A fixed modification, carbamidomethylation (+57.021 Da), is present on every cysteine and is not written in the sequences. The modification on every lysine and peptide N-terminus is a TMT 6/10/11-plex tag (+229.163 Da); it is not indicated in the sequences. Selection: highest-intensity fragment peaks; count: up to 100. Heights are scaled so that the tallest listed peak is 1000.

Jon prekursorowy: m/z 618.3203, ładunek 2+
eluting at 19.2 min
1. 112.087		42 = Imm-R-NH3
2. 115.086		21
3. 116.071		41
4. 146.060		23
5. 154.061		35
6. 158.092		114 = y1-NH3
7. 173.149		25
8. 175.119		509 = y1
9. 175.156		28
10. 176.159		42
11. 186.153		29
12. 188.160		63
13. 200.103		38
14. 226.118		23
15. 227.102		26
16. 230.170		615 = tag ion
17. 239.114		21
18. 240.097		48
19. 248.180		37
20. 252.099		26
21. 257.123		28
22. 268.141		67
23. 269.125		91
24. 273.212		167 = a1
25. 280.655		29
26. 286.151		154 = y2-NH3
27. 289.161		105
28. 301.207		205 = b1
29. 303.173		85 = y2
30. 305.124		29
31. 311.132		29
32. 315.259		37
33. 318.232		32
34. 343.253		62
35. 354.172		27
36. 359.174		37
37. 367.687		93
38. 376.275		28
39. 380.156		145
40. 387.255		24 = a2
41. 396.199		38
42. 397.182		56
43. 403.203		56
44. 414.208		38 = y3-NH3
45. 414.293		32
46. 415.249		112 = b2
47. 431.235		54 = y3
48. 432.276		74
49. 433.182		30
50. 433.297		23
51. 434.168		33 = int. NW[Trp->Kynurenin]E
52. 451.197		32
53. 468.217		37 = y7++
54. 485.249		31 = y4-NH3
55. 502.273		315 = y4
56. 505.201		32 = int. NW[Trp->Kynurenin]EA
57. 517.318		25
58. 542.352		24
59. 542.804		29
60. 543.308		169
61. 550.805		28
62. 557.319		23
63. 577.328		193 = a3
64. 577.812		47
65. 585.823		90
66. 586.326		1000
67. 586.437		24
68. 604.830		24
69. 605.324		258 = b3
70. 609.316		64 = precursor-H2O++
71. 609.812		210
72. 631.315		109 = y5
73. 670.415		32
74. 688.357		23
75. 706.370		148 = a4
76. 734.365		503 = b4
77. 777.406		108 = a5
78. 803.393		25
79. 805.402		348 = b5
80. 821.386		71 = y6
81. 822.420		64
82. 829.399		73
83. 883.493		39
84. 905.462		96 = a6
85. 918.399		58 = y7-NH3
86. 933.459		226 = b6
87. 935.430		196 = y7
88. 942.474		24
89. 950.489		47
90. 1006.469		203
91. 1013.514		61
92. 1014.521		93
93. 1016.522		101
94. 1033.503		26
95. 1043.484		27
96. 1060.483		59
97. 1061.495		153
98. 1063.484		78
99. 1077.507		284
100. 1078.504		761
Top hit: ANW[Trp->Kynurenin]EAQQR (prob. 0.90)
Chemical formula: C49[13C]4H83N16[15N]O17
Monoisotopic mass: 1234.6257 Da
Mass error: +0.2 ppm
Explained intensity: 47%
Order taken from the database: none

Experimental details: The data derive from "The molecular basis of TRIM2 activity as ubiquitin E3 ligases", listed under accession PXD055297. Organisms in this study: Homo sapiens and Mus musculus. Experimental condition: method: TMT isobaric labelling, high pH reversed-phase fractionation, nanoLC-MS/MS DDA; fraction: fraction 7. Digestion: trypsin. Frag. method: HCD.